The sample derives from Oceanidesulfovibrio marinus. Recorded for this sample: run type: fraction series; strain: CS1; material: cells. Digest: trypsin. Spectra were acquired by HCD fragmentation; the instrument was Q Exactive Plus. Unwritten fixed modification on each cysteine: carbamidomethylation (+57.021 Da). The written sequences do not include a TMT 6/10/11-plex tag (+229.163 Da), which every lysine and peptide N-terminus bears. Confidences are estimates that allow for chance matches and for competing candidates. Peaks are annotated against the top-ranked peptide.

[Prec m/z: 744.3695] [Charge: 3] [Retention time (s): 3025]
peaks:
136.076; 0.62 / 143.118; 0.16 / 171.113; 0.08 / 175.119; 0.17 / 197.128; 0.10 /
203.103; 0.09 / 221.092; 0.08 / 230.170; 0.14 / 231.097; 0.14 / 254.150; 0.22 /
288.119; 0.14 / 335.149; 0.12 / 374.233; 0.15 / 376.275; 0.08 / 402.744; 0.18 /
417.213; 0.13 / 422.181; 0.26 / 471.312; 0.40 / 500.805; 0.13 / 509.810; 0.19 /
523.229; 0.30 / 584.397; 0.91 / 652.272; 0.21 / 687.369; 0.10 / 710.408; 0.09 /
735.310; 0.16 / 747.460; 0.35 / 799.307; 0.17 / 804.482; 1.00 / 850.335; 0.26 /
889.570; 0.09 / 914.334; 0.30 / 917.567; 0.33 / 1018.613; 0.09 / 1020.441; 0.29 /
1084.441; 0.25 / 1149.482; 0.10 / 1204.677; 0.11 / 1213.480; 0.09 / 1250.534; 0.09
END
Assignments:
136.08 imm. Y
143.12 int GL-28
171.11 int GL
175.12 y1
203.10 int TE-28
221.09 int YG
230.17 whole tag
231.10 int TE
288.12 int TEG
335.15 y2
422.18 y3
471.31 b3
523.23 y4
584.40 b4
652.27 y5
735.31 y6-64
747.46 b5
799.31 y6
804.48 b6
850.34 y7-64
889.57 a7
914.33 y7
917.57 b7
1018.61 b8
1020.44 y9-64
1084.44 y9
1149.48 y10-64
1204.68 b10
1213.48 y10
1250.53 y11-64
Leading candidate: AGLIYGLTEGLDM[Oxidation]ETSCR
Conf.: confident
Close rivals: none
PTMs: oxidation on M13; Chemical formula: C91[13C]4H156N23[15N]O33S2; Precursor error: +2.4 ppm; Protein's organism: Oceanidesulfovibrio marinus; Neutral mass: 2230.087 Da; Order not shown by the fragments: A1-L3